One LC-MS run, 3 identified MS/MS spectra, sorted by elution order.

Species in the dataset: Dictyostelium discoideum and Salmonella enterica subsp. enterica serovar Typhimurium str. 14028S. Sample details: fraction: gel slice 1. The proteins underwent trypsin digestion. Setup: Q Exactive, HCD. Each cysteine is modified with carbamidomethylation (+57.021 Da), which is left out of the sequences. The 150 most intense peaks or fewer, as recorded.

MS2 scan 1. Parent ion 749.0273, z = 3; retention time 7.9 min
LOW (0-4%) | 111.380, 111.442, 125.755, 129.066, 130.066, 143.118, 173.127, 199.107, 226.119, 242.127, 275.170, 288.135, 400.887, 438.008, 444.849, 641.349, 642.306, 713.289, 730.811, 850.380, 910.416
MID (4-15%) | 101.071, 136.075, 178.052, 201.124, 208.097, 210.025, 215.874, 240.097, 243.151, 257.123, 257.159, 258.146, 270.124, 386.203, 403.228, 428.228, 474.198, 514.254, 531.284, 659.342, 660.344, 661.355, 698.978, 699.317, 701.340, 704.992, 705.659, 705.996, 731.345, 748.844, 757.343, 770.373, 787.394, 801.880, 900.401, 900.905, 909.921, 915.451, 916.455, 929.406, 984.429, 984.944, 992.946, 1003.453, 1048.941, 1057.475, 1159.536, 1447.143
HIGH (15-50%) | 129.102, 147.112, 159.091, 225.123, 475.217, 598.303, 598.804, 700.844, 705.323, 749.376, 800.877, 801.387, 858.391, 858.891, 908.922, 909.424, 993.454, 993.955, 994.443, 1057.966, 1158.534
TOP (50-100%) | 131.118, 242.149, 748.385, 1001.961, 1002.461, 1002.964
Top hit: IQWTDAENKNEQQQQQQK with an M+1 precursor 0.99
Bond coverage: 13 of 17
From protein: Uncharacterized protein (DDB_G0268140, Q55FF2)
Location: 288-305
Organism: Dictyostelium discoideum
Fragment ions:
101.071: Q immonium
129.102: y1-H2O
147.112: y1
159.091: W immonium
225.123: b2-NH3
242.149: b2
243.151: b2 isotope
257.123: QQ internal
257.159: y2-H2O
258.146: y2-NH3
270.124: WT-H2O internal
275.170: y2
288.135: WT internal
386.203: y3-NH3
403.228: y3
428.228: b3
474.198: WTDA internal
514.254: y4-NH3
531.284: y4
642.306: y5-NH3
659.342: y5
660.344: y5 isotope
700.844: y11^2+
701.340: y11^2+ isotope
770.373: y6-NH3
787.394: y6
800.877: y13^2+
858.391: y14^2+
858.891: y14^2+ isotope
900.401: y15-NH3^2+
900.905: y15-NH3^2+ isotope
908.922: y15^2+
909.424: y15^2+ isotope
909.921: y15^2+ 2nd isotope
910.416: y15^2+ 3rd isotope
915.451: y7
916.455: y7 isotope
992.946: y16-H2O^2+
993.454: y16-NH3^2+
993.955: y16-NH3^2+ isotope
1001.961: y16^2+
1002.461: y16^2+ isotope
1002.964: y16^2+ 2nd isotope
1057.475: y17-NH3^2+
1158.534: y9
1159.536: y9 isotope

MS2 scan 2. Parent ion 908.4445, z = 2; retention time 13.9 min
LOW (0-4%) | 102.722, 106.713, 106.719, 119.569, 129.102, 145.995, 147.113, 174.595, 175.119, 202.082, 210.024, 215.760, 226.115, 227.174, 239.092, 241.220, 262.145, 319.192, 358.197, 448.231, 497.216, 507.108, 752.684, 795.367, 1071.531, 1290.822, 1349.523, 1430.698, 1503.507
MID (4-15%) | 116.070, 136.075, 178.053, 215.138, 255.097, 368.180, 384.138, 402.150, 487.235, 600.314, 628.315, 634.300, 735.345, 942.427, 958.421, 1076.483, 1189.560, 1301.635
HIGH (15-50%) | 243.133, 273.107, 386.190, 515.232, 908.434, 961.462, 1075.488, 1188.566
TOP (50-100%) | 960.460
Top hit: IEE[+14.0157]EIIDPQTGEETAK 0.90
Bond coverage: 10 of 15
From protein: Vacuolar proton translocating ATPase 100 kDa subunit (vatM, Q54E04)
Location: 216-231
Organism: Dictyostelium discoideum
Fragment ions:
129.102: y1-H2O
147.113: y1
215.138: a2
226.115: PQ internal
227.174: II internal
243.133: b2
255.097: EE[+14.0157]-H2O internal
273.107: EE[+14.0157] internal
319.192: y3
358.197: a3
368.180: b3-H2O
384.138: EE[+14.0157]E-H2O internal
386.190: b3
402.150: EE[+14.0157]E internal
487.235: a4
497.216: b4-H2O
515.232: b4
628.315: b5
634.300: y6
735.345: y7
960.460: y9
961.462: y9 isotope
1075.488: y10
1076.483: y10 isotope
1188.566: y11
1189.560: y11 isotope
1301.635: y12
1430.698: y13

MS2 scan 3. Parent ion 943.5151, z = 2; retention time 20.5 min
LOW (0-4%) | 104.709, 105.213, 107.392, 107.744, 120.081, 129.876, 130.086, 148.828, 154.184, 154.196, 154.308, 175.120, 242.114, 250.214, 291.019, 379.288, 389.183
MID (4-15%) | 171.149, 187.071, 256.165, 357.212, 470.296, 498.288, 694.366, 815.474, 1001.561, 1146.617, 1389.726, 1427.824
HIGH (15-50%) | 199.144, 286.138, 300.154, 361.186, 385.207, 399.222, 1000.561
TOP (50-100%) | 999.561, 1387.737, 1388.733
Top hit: VVGEIPSGFPSPSFPLVR with an M+1 precursor 0.90
Bond coverage: 8 of 17
From protein: STAS domain-containing protein (DDB_G0276663, Q551C0)
Location: 489-506
Organism: Dictyostelium discoideum
Fragment ions:
120.081: F immonium
171.149: a2
175.120: y1
187.071: GE internal
199.144: b2
242.114: PSG internal
256.165: b3
286.138: VGE internal
300.154: GEI internal
357.212: a4
385.207: b4
389.183: PSGF internal
399.222: VGEI internal
470.296: a5
498.288: b5
694.366: y13^2+
815.474: y7
999.561: y9
1000.561: y9 isotope
1001.561: y9 2nd isotope
1146.617: y10
1387.737: y13
1388.733: y13 isotope
1389.726: y13 2nd isotope